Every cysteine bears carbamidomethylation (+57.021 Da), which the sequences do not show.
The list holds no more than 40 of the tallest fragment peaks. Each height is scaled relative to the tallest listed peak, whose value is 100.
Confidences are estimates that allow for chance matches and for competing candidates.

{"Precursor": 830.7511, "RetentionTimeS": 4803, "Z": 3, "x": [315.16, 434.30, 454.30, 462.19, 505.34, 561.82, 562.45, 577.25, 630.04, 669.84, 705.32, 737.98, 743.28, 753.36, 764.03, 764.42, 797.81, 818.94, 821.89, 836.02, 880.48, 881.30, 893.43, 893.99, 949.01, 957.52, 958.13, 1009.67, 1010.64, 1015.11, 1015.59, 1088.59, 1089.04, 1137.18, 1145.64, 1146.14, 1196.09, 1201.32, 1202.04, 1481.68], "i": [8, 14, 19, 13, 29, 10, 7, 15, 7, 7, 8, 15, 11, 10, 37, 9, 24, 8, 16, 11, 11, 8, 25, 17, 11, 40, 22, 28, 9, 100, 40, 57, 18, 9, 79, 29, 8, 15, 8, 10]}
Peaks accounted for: 454.30 y4 | 1009.67 y9 | 505.34 y9^2+ | 561.82 y10^2+ +L | 669.84 y12^2+ +SE | 743.28 y13^2+ +F | 836.02 y15^2+ +GQ | 893.43 y16^2+ +D | 957.52 y17^2+ +Q | 1015.11 y18^2+ +D | 1088.59 y19^2+ +F | 1145.64 y20^2+ +N | 764.03 y20^3+ | 1196.09 y21^2+ +T | 797.81 y21^3+ | 315.16 b3 +VTN | 462.19 b4 +F | 577.25 b5 +D | 705.32 b6 +Q | 1481.68 b13 | 434.30 a4 | 1010.64 y9 isotope
Candidates:
* VTNFDQDGQFSELPQTTKPPLK (confident, 99%)
Modifications: none
Formula: C111H172N28O37
Monoisotopic mass: 2489.2438 Da
Mass error: -5.0 ppm
Intensity explained: 68%
Backbone bonds with an ion: 12 of 21
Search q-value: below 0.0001
Source protein: Uncharacterized protein (AB1Y20_000171, A0AB34K4P5)
Taxon: Prymnesium parvum
Order taken from the database: G8-Q9, S11-E12, P14-K18, P19-K22

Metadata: Species sampled: Prymnesium parvum. Recorded for this sample: strain: 12B1; material: lyophilized cell pellet; extract: tryptic peptides (urea/SDS lysate). Protease: trypsin. MS2 spectra: CID, acquired on Orbitrap Fusion. Fragments were measured at unit resolution, so match them within 0.5 m/z.